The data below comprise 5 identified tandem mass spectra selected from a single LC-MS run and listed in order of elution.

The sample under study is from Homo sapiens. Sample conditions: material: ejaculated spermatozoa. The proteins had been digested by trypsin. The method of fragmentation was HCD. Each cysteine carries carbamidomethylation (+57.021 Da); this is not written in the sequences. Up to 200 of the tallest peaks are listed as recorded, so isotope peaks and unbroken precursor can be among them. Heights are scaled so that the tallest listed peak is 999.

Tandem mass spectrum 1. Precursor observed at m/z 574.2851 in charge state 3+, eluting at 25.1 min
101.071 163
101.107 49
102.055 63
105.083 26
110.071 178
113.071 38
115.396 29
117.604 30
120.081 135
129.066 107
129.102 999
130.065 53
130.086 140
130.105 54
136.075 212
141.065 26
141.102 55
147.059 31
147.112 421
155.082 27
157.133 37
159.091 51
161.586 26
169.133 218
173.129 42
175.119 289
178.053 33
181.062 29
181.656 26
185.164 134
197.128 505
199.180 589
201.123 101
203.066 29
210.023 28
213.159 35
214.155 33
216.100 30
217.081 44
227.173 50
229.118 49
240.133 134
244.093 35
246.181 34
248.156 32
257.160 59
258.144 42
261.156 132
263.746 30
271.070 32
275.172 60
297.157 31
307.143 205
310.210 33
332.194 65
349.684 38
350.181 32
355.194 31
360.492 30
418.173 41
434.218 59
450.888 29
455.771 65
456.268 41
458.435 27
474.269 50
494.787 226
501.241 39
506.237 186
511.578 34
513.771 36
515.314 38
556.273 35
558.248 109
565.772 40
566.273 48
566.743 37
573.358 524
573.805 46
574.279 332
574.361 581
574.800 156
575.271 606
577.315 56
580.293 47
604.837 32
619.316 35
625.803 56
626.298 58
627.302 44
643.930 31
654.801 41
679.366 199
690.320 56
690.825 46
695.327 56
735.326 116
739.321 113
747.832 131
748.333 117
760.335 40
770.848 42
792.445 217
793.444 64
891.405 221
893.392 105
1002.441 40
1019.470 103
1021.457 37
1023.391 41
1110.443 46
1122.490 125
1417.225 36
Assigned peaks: imm Q (101.071), imm K (101.107), imm E (102.055), y_1-H2O (129.102), y_1-NH3 (130.086), y_1-H2O isotope (130.105), y_1 (147.112), a_2 (199.180), b_2 (227.173), y_2 (307.143), y_3-NH3 (418.173), y_4 (506.237), precursor 3+ (574.279), y_5 (619.316), y_10 2+ (625.803), y_11 2+ (690.320), y_11 2+ isotope (690.825), y_12-NH3 2+ (739.321), y_12 2+ (747.832), y_12 2+ isotope (748.333), y_7 (893.392), y_8 (1021.457), y_9 (1122.490)
Matches: {"LLDEKTQCNIAQCK": 0.99}
Elemental formula: C70H121N21O25S2
Mass error: +2.9 ppm
Intensity explained: 34%
Backbone bonds with an ion: 10 of 13
From protein: Dynein axonemal heavy chain 10 (DNAH10, Q8IVF4)
Location: 3032-3045
Residues whose order the peaks leave open: C8-N9, A11-Q12

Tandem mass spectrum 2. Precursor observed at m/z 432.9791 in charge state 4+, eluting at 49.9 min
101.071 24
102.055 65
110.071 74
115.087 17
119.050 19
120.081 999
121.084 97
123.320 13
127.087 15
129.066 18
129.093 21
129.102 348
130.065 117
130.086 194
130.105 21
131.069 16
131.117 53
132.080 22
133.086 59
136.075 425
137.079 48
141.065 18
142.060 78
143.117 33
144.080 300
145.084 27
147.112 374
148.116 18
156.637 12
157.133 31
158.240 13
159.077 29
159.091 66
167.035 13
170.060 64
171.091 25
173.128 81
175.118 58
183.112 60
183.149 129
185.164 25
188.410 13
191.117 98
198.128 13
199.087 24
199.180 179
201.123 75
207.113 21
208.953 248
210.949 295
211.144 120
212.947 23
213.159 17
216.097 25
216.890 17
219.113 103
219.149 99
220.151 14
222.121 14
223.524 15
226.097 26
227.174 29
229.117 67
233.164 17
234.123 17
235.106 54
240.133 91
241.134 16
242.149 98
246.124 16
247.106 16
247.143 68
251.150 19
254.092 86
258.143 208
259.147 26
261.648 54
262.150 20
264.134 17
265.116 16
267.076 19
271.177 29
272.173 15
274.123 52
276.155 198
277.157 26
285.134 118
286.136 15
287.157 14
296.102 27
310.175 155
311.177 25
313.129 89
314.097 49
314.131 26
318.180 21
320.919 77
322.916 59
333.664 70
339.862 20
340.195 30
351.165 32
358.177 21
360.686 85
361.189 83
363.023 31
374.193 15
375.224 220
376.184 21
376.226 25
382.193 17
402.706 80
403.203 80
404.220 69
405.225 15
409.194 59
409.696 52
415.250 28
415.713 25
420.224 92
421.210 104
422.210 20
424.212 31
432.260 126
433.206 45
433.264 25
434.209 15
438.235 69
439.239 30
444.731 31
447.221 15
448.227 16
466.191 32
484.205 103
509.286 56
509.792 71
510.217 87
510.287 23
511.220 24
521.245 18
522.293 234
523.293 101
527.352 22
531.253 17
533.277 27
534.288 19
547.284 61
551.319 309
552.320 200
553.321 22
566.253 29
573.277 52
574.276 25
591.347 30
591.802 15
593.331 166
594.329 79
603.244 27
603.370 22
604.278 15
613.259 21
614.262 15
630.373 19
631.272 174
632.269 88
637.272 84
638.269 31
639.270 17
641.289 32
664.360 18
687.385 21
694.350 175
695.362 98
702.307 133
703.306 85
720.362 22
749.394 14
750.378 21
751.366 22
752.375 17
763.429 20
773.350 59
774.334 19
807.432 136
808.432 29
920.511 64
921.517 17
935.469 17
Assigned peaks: a_1 (101.071), imm E (102.055), b_2-H2O 2+ (120.081), y_1-H2O (129.102), y_1-NH3 (130.086), y_1-H2O isotope (130.105), imm Y (136.075), imm Y isotope (137.079), y_1 (147.112), y_1 isotope (148.116), b_2-NH3 (240.133), y_2-H2O (258.143), y_2-H2O isotope (259.147), y_2 (276.155), y_2 isotope (277.157), y_8 3+ (339.862), int IFD (376.184), b_3-NH3 (403.203), y_6 2+ (404.220), b_3 (420.224), int KYE (421.210), int KYE isotope (422.210), y_8 2+ (509.286), y_8 2+ isotope (509.792), b_4-H2O (531.253), y_12 3+ (534.288), y_4 (547.284), y_5 (694.350), y_6 (807.432), y_6 isotope (808.432), y_7 (920.511), y_7 isotope (921.517)
Matches: {"QKYEYPLIFDREK": 0.98}
Elemental formula: C81H121N19O23
Mass error: -0.6 ppm
Intensity explained: 33%
Backbone bonds with an ion: 9 of 12
From protein: WD repeat-containing protein 64 (WDR64, B1ANS9)
Location: 942-954
Residues whose order the peaks leave open: K2-Y3, E4-Y5, D10-R11

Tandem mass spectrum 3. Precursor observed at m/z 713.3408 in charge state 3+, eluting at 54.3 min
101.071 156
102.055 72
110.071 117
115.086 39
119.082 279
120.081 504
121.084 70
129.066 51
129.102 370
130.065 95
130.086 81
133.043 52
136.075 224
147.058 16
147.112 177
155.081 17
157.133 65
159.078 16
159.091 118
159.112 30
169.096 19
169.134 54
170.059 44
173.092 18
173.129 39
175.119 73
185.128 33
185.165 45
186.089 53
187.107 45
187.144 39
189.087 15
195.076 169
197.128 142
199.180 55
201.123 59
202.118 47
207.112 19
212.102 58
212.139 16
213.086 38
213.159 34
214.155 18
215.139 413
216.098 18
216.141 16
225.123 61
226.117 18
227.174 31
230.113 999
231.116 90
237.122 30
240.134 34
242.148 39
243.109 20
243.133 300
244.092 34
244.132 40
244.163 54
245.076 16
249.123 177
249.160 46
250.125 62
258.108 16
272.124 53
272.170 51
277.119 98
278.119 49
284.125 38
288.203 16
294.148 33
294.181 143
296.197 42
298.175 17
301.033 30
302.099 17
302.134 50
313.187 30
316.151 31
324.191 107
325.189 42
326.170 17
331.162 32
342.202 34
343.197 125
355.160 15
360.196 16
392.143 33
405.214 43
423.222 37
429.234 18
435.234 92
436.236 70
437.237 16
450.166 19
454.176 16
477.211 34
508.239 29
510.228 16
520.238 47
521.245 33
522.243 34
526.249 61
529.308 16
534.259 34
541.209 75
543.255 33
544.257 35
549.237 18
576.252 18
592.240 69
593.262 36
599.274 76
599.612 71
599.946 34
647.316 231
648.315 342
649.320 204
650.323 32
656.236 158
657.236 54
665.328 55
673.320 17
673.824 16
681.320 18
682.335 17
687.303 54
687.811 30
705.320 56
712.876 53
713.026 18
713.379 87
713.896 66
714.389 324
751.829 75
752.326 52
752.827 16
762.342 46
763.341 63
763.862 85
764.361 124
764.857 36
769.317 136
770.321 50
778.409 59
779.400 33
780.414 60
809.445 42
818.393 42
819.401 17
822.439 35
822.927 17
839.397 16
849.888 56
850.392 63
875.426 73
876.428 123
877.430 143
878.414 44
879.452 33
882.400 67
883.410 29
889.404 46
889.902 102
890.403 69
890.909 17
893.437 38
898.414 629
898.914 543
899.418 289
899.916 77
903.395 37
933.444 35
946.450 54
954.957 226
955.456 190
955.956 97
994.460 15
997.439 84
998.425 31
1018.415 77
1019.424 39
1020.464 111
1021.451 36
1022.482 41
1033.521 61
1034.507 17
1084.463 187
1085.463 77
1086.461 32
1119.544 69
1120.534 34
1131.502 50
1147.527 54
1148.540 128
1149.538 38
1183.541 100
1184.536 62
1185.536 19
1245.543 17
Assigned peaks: imm Q (101.071), imm E (102.055), imm F (120.081), imm F isotope (121.084), y_1-H2O (129.102), y_1-NH3 (130.086), y_1 (147.112), a_2 (202.118), b_2-H2O (212.102), b_2-NH3 (213.086), b_2 (230.113), b_2 isotope (231.116), y_2 (294.181), b_3-H2O (325.189), b_3-NH3 (326.170), b_3 (343.197), y_3-H2O (405.214), y_3 (423.222), y_4-NH3 (534.259), y_15 3+ (599.274), y_15 3+ isotope (599.612), y_15 3+ 2nd isotope (599.946), y_5-H2O (647.316), y_5 (665.328), b_7-H2O (681.320), y_12 2+ (763.862), y_12 2+ isotope (764.361), y_12 2+ 2nd isotope (764.857), y_6 (778.409), y_14 2+ (849.888), y_14 2+ isotope (850.392), y_7-H2O (875.426), y_15-H2O 2+ (889.404), y_15-NH3 2+ (889.902), y_15-NH3 2+ isotope (890.403), y_15-NH3 2+ 2nd isotope (890.909), y_7 (893.437), y_15 2+ (898.414), y_15 2+ isotope (898.914), y_15 2+ 2nd isotope (899.418), y_15 2+ 3rd isotope (899.916), y_16-NH3 2+ (946.450), y_16 2+ (954.957), y_16 2+ isotope (955.456), y_16 2+ 2nd isotope (955.956)
Matches: {"TQLPGDSQRFDDINQEFK": 0.99}
Elemental formula: C92H140N26O33
Mass error: -3.3 ppm
Intensity explained: 41%
Backbone bonds with an ion: 10 of 17
From protein: Dynein axonemal heavy chain 17 (DNAH17, Q9UFH2)
Location: 1511-1528
Residues whose order the peaks leave open: T1-Q2, G5-D6, S7-D11, N14-Q15

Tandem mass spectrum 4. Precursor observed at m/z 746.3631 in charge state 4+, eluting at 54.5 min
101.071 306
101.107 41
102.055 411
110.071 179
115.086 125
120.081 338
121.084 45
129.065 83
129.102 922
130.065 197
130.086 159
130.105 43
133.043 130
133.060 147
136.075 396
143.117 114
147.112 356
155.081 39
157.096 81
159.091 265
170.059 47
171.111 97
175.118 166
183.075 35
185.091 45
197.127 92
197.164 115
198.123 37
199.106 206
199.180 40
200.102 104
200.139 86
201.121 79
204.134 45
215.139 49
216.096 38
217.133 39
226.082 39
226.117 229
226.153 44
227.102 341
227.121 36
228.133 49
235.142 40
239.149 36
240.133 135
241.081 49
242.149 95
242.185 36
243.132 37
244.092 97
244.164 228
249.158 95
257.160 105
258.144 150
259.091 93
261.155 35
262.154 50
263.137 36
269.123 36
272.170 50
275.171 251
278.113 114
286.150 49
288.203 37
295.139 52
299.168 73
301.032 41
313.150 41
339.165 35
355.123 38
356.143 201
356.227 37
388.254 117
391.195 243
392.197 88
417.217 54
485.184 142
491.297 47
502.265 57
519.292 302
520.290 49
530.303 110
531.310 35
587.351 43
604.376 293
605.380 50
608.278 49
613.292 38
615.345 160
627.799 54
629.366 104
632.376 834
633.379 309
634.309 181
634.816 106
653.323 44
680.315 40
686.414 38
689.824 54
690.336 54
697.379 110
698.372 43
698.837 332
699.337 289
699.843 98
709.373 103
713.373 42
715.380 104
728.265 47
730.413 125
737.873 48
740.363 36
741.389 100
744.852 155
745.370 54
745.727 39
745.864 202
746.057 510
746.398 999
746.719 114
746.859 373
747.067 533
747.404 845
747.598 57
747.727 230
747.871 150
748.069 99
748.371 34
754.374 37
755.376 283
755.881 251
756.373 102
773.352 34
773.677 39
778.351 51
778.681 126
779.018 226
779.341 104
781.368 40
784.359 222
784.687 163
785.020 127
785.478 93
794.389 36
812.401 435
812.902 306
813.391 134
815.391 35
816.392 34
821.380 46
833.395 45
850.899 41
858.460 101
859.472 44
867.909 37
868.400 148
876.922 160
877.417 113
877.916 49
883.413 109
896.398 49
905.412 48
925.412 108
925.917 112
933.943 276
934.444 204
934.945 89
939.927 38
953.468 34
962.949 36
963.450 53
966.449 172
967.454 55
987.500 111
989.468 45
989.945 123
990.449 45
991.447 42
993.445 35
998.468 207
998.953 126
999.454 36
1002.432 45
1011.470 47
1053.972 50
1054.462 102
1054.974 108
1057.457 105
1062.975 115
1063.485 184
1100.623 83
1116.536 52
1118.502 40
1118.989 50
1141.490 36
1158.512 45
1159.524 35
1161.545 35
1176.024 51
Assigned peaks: imm Q (101.071), a_1 (101.107), imm E (102.055), imm F (120.081), imm F isotope (121.084), y_1-H2O (129.102), y_1-NH3 (130.086), y_1-H2O isotope (130.105), imm Y (136.075), y_1 (147.112), b_2 (242.185), y_2-H2O (257.160), y_2-NH3 (258.144), y_2 (275.171), int PEE (356.143), b_3 (356.227), y_3 (388.254), int INY (391.195), int INY isotope (392.197), int PEEE (485.184), a_4 (491.297), b_4-NH3 (502.265), b_4 (519.292), a_5 (604.376), a_5 isotope (605.380), b_5-NH3 (615.345), b_5 (632.376), b_5 isotope (633.379), y_11 2+ (634.309), y_11 2+ isotope (634.816), b_11 2+ (680.315), y_12-H2O 2+ (689.824), y_12-NH3 2+ (690.336), y_12 2+ (698.837), y_12 2+ isotope (699.337), y_12 2+ 2nd isotope (699.843), y_6 (709.373), y_13 2+ (755.376), y_13 2+ isotope (755.881), y_20 3+ (784.359), y_20 3+ isotope (784.687), y_20 3+ 2nd isotope (785.020), y_14 2+ (812.401), y_14 2+ isotope (812.902), b_7 (858.460), y_15-H2O 2+ (867.909), y_15-NH3 2+ (868.400), y_15 2+ (876.922), y_15 2+ isotope (877.417), y_15 2+ 2nd isotope (877.916), y_16-NH3 2+ (925.412), y_16-NH3 2+ isotope (925.917), y_16 2+ (933.943), y_16 2+ isotope (934.444), y_16 2+ 2nd isotope (934.945), y_8 (953.468), b_8 (987.500), y_17-H2O 2+ (989.468), y_17-NH3 2+ (989.945), y_17-NH3 2+ isotope (990.449), y_17 2+ (998.468), y_18-H2O 2+ (1053.972), y_18-NH3 2+ (1054.462), y_18 2+ (1062.975), y_18 2+ isotope (1063.485), b_9 (1116.536), y_19-H2O 2+ (1118.502), y_19-NH3 2+ (1118.989), y_20 2+ (1176.024)
Matches: {"KINYIPEEENENLEASREDSSFLQK": 0.99}
Elemental formula: C128H200N34O48
Mass error: -0.7 ppm
Intensity explained: 48%
Backbone bonds with an ion: 17 of 24
From protein: Fibrous sheath-interacting protein 2 (FSIP2, Q5CZC0)
Location: 3388-3412
Residues whose order the peaks leave open: K1-I2, P6-E7, A15-R17, E18-D19, S20-F22

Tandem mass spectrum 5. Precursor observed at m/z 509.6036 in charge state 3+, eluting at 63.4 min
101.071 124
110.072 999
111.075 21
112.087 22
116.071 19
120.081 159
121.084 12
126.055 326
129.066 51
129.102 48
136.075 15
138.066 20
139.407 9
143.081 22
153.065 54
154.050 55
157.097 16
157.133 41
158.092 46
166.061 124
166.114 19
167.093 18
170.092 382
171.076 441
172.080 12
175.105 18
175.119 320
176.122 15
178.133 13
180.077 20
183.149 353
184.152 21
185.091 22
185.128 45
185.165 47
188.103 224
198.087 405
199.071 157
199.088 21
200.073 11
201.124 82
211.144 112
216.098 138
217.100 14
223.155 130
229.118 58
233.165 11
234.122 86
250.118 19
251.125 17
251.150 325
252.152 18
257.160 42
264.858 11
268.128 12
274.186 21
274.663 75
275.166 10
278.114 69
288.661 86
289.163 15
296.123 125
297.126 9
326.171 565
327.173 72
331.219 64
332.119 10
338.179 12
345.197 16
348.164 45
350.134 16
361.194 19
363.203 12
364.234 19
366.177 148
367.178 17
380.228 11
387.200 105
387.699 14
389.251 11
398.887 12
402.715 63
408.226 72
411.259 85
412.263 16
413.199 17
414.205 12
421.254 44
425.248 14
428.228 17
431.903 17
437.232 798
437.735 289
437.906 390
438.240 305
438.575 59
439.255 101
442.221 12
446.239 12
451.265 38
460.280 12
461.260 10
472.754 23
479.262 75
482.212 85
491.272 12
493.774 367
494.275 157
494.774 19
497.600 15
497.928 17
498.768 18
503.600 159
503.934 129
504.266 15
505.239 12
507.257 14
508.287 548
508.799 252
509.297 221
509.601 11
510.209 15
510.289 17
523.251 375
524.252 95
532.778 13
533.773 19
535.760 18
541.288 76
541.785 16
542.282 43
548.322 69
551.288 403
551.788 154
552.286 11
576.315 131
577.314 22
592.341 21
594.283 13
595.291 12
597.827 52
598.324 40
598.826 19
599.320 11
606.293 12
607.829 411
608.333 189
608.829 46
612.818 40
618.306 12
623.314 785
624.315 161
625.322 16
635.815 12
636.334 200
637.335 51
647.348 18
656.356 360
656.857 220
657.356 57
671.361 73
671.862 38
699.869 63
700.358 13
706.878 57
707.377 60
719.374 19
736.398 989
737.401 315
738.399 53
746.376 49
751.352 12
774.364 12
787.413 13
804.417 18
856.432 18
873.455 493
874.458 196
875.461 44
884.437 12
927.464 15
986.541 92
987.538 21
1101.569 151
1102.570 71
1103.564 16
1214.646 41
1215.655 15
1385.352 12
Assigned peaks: a_1 (101.071), imm H (110.072), imm H isotope (111.075), imm R-NH3 (112.087), imm F (120.081), imm F isotope (121.084), int SP-CO (157.097), y_1-NH3 (158.092), y_1 (175.119), y_1 isotope (176.122), int PL-CO (183.149), int PL-CO isotope (184.152), int SP (185.091), a_2 (188.103), b_2-H2O (198.087), b_2-NH3 (199.071), b_2-H2O isotope (199.088), b_2-NH3 isotope (200.073), int LD-CO (201.124), int PL (211.144), b_2 (216.098), b_2 isotope (217.100), int IH-CO (223.155), int LD (229.118), int IH (251.150), int IH isotope (252.152), y_2-NH3 (257.160), y_2 (274.186), b_3-NH3 (296.123), b_3-NH3 isotope (297.126), int PLD (326.171), int PLD isotope (327.173), int DSF (350.134), int IHL (364.234), int DIH (366.177), int DIH isotope (367.178), b_7-H2O 2+ (387.200), b_7-H2O 2+ isotope (387.699), b_4-H2O (408.226), int SPLD (413.199), y_3 (421.254), y_7-H2O 2+ (428.228), y_7 2+ (437.232), y_7 2+ isotope (437.735), y_11 3+ (437.906), y_11 3+ isotope (438.240), y_11 3+ 2nd isotope (438.575), int PLDI (439.255), int LDIH (479.262), y_8 2+ (493.774), y_8 2+ isotope (494.275), y_8 2+ 2nd isotope (494.774), precursor-H2O 3+ (503.600), precursor-H2O 3+ isotope (503.934), precursor-H2O 3+ 2nd isotope (504.266), precursor 3+ (509.601), b_5-H2O (523.251), b_5-H2O isotope (524.252), y_9-H2O 2+ (542.282), y_9 2+ (551.288), y_9 2+ isotope (551.788), y_9 2+ 2nd isotope (552.286), int PLDIH (576.315), int PLDIH isotope (577.314), y_10-NH3 2+ (599.320), y_5-NH3 (606.293), y_10 2+ (607.829), y_10 2+ isotope (608.333), y_10 2+ 2nd isotope (608.829), b_11-H2O 2+ (618.306), y_5 (623.314), y_5 isotope (624.315), y_5 2nd isotope (625.322), b_6-H2O (636.334), b_6-H2O isotope (637.335), y_11-H2O 2+ (647.348), y_11 2+ (656.356), y_11 2+ isotope (656.857), y_11 2+ 2nd isotope (657.356), y_12 2+ (699.869), y_6-NH3 (719.374), y_6 (736.398), y_6 isotope (737.401), y_6 2nd isotope (738.399), y_7-NH3 (856.432), y_7 (873.455), y_7 isotope (874.458), y_7 2nd isotope (875.461), y_8 (986.541), y_8 isotope (987.538), y_9 (1101.569), y_9 isotope (1102.570), y_9 2nd isotope (1103.564), y_10 (1214.646), y_10 isotope (1215.655)
Matches: {"QSPLDIHLDSFVR": 0.99}
Elemental formula: C68H107N19O21
Mass error: +0.1 ppm
Intensity explained: 75%
Backbone bonds with an ion: 11 of 12
From protein: Fibrous sheath-interacting protein 2 (FSIP2, Q5CZC0)
Location: 4298-4310
Residues whose order the peaks leave open: D9-S10